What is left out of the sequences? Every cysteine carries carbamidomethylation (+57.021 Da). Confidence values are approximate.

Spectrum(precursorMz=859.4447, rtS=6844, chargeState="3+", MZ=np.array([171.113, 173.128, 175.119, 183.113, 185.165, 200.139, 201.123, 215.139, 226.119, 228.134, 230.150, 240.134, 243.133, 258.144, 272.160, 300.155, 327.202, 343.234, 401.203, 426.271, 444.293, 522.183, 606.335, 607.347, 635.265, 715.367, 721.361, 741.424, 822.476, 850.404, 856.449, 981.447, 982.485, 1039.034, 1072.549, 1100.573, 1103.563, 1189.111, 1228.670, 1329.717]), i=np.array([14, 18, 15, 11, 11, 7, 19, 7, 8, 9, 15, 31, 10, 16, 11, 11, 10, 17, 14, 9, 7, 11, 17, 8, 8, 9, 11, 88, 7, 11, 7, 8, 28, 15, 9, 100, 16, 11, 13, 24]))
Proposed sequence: VTGLELGADDYITKPFDPAEVVAR
P(correct): 0.99
Alternatives: none
PTMs: none
Monoisotopic mass: 2575.3170 Da
Protein match: DNA-binding response regulator (SPO3298, Q5LNB4)
Residues: 90-113
Protein's organism: Ruegeria pomeroyi
Neutral mass: 2575.312 Da
Labelled peaks: 171.113 (int. GL) | 173.128 (a2+) | 175.119 (y1+) | 183.113 (b2-H2O+) | 201.123 (b2+) | 215.139 (int. IT) | 230.150 (a3+) | 240.134 (b3-H2O+) | 243.133 (int. LE) | 258.144 (b3+) | 272.160 (int. TGL) | 300.155 (int. GLE) | 327.202 (int. TKP) | 343.234 (int. ITK) | 401.203 (int. TGLE) | 444.293 (y4+) | 856.449 (b9+) | 982.485 (y18++) | 1039.034 (y19++) | 1100.573 (y10+) | 1103.563 (y20++) | 1228.670 (y11+) | 1329.717 (y12+)
Likely interfering peptide: VIDGFMAQTGDVANGDMEDGFNIR/3 at m/z 858.05, with 606.335 (y5+) | 721.361 (y6+) | 850.404 (y7+) | 981.447 (y8+)

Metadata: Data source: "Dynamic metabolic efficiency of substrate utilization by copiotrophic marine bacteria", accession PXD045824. Species listed for the study: Alteromonas macleodii and Ruegeria pomeroyi DSS-3. Experimental condition: strain: DSS-3; material: cells; medium: glucose + acetate. Protease for the digest: trypsin. MS instrument: Orbitrap Fusion.